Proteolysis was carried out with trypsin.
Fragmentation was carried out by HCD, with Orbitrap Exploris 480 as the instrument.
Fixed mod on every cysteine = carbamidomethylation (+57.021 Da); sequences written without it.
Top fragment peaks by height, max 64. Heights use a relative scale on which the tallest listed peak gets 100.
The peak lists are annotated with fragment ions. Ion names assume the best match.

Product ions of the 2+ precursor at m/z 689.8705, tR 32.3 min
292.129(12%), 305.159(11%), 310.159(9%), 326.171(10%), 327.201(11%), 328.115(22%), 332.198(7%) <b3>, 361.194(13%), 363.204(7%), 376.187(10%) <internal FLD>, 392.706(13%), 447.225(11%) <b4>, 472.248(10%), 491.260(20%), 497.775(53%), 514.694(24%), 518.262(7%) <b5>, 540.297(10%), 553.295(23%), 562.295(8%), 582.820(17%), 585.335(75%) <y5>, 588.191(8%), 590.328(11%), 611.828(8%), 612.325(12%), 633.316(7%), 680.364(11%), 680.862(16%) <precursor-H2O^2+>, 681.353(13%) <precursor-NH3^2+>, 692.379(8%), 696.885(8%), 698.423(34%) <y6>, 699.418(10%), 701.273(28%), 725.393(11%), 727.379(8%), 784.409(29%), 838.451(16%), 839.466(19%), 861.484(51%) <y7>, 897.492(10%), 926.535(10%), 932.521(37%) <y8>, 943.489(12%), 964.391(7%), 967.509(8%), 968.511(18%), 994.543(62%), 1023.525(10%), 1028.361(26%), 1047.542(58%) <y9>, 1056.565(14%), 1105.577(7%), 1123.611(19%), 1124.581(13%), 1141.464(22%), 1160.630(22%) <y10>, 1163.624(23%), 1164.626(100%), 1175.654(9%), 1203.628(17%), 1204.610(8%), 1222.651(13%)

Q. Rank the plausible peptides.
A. AFLDAYLPIAER [very strong]

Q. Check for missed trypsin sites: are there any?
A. The peptide contains none.

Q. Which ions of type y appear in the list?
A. y5, y6, y7, y8, y9 and y10.